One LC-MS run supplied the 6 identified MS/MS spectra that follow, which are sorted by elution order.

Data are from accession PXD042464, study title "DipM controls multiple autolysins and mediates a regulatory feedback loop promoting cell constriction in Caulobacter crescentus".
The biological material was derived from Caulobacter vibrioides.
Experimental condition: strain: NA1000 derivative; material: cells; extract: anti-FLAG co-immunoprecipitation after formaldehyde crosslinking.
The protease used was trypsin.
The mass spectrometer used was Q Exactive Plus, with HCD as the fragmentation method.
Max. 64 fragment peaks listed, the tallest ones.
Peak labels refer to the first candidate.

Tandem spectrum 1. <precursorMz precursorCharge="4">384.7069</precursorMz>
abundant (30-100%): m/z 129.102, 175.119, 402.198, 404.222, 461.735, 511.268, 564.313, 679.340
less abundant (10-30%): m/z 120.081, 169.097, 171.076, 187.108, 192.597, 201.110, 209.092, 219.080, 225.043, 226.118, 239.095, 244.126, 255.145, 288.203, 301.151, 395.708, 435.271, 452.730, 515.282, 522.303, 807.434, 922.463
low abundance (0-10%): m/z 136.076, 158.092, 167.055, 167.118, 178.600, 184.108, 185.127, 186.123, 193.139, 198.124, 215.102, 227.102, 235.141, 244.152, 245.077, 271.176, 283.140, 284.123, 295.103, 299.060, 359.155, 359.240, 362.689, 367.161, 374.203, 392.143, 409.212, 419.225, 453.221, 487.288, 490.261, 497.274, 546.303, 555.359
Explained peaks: 120.081 imm. F; 158.092 y1-17; 169.097 b2-17; 175.119 y1; 186.123 b2; 187.108 int. VD-28; 192.597 b4-18(2+); 215.102 int. VD; 245.077 int. DE; 271.176 y2-17; 283.140 b3-18; 284.123 b3-17; 288.203 y2; 301.151 b3; 359.155 int. DKD; 374.203 a4; 392.143 int. DEF; 395.708 y6-17(2+); 402.198 b4; 404.222 y6(2+); 435.271 y3; 452.730 y7-18(2+); 453.221 y7-17(2+); 461.735 y7(2+); 487.288 a5; 497.274 b5-18; 511.268 y8(2+); 515.282 b5; 546.303 y4-18; 564.313 y4; 679.340 y5; 807.434 y6; 922.463 y7
Candidate peptides:
1. KGDTIVDKDEFIR 99%
Error: -0.4 ppm | Source protein: Acetyl-CoA acetyltransferase (CCNA_00544, A0A0H3C5Q0) | Observed mass: 1534.798 Da

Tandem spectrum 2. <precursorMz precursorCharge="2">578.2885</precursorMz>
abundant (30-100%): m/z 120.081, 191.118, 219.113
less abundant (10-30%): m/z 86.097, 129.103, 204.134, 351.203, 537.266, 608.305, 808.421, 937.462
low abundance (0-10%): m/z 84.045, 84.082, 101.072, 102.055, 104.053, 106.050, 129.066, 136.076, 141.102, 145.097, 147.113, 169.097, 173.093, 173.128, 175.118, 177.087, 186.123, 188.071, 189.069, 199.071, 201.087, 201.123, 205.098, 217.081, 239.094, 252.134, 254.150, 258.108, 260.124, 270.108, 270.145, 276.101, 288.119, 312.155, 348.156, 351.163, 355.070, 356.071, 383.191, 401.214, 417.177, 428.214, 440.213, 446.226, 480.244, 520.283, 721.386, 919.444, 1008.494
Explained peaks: 84.045 imm. E-18; 84.082 imm. K-17; 86.097 imm. L/I; 101.072 int. AG-28; 102.055 imm. E; 120.081 imm. F; 129.066 int. AG; 129.103 y1-18; 147.113 y1; 173.093 int. AE-28; 173.128 int. SL-28; 186.123 y2-18; 191.118 a2; 199.071 int. ES-18; 201.087 int. AE; 201.123 int. SL; 204.134 y2; 205.098 int. FG; 217.081 int. ES; 219.113 b2; 258.108 int. AGE; 270.108 int. AES-18; 288.119 int. AES; 348.156 b3; 351.203 y3; 417.177 b4-18; 480.244 y4; 537.266 y5; 608.305 y6; 721.386 y7; 808.421 y8; 919.444 y9-18; 937.462 y9; 1008.494 y10
Candidate peptides:
1. FAESLAGEFGK 99%
Error: +1.4 ppm | Source protein: Aconitate hydratase (acnA, A0A0H3CE29) | Observed mass: 1154.562 Da

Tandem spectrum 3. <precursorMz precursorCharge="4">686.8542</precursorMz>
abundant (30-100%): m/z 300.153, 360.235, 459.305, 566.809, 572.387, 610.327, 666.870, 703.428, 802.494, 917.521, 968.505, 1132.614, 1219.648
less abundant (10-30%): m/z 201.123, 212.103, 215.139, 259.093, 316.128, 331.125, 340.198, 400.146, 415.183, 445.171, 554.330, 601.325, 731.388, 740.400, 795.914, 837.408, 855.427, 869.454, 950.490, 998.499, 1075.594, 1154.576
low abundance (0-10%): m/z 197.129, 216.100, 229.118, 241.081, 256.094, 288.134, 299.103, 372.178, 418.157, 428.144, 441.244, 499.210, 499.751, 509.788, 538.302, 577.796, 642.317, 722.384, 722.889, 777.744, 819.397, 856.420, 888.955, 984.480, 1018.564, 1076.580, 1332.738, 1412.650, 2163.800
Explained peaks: 197.129 int. TI-18; 201.123 int. IS; 212.103 int. PN; 215.139 int. TI; 216.100 int. GGT; 229.118 int. LD; 241.081 int. EE-18; 259.093 int. EE; 288.134 int. WE-28; 300.153 b3; 316.128 int. WE; 331.125 int. GGTD; 340.198 y9(3+); 360.235 y3; 372.178 int. EEI; 415.183 b4; 441.244 int. PNKT; 445.171 int. WEE; 459.305 y4; 509.788 y9(2+); 538.302 y10(2+); 554.330 int. PNKTI; 566.809 y11(2+); 572.387 y5; 577.796 b10(2+); 601.325 y12-18(2+); 610.327 y12(2+); 642.317 b11(2+); 666.870 y13(2+); 703.428 y6; 722.384 y14-18(2+); 722.889 y14-18(2+) M+1; 731.388 y14(2+); 795.914 y15(2+); 802.494 y7; 837.408 b8-18; 855.427 b8; 888.955 y16(2+); 917.521 y8; 950.490 b9-18; 968.505 b9; 1018.564 y9; 1075.594 y10; 1132.614 y11; 1154.576 b10; 1219.648 y12; 1332.738 y13; 1412.650 b12
Candidate peptides:
1. DALDPNKTIWEEISGGTDVMIVGKR 99%
Error: +1.0 ppm | Source protein: Energy-dependent translational throttle protein EttA (ettA, A0A0H3CA59) | Observed mass: 2743.388 Da

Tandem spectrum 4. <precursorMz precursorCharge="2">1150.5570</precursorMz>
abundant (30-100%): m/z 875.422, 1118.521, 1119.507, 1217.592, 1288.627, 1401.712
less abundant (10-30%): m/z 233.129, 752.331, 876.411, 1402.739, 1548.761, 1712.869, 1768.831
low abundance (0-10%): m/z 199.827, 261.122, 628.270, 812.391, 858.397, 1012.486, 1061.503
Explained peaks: 233.129 int. PY-28; 261.122 int. PY; 752.331 b7; 858.397 y9-17; 875.422 y9; 1012.486 b9; 1061.503 y10; 1118.521 y11; 1217.592 y12; 1288.627 y13; 1401.712 y14
Candidate peptides:
1. AAEPYGYFLAVGWPSGSDVASR 90%
Error: +3.7 ppm | Source protein: Thiamine-monophosphate kinase (thiL, Q9A8J2) | Observed mass: 2299.099 Da

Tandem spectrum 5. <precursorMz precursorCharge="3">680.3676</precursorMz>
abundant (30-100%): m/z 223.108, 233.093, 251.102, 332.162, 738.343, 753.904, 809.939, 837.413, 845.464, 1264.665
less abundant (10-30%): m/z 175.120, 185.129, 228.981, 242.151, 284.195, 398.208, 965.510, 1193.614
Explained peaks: 175.120 y1; 185.129 int. AI; 223.108 a2; 233.093 b2-18; 242.151 int. LQ; 251.102 b2; 284.195 int. VAI; 332.162 b3-18; 738.343 y6; 809.939 y14(2+); 837.413 y7; 845.464 y15(2+); 965.510 y8; 1193.614 y10; 1264.665 y11
Candidate peptides:
1. YSVAILQALDKVTTETMR 99%
Error: +2.0 ppm | Source protein: DUF2155 domain-containing protein (CCNA_01963, A0A0H3C7V3) | Observed mass: 2038.081 Da

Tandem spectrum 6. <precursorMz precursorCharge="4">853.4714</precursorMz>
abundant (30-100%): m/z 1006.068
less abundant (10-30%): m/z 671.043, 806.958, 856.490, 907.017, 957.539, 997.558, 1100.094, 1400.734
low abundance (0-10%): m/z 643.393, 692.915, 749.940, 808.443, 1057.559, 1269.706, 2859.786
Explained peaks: 671.043 y19(3+); 692.915 y13(2+); 749.940 y14(2+); 806.958 y15(2+); 856.490 y16(2+); 907.017 y17(2+); 957.539 y18(2+); 997.558 y19-17(2+); 1006.068 y19(2+); 1100.094 y21(2+); 1269.706 b13; 1400.734 b14
Candidate peptides:
1. LKPPFPAGAGLYGMPTTVNNVESIAVAGTILRR 90%
Error: +0.6 ppm | Source protein: NADH-quinone oxidoreductase subunit F (nuoF, A0A0H3C9B9) | Observed mass: 3409.856 Da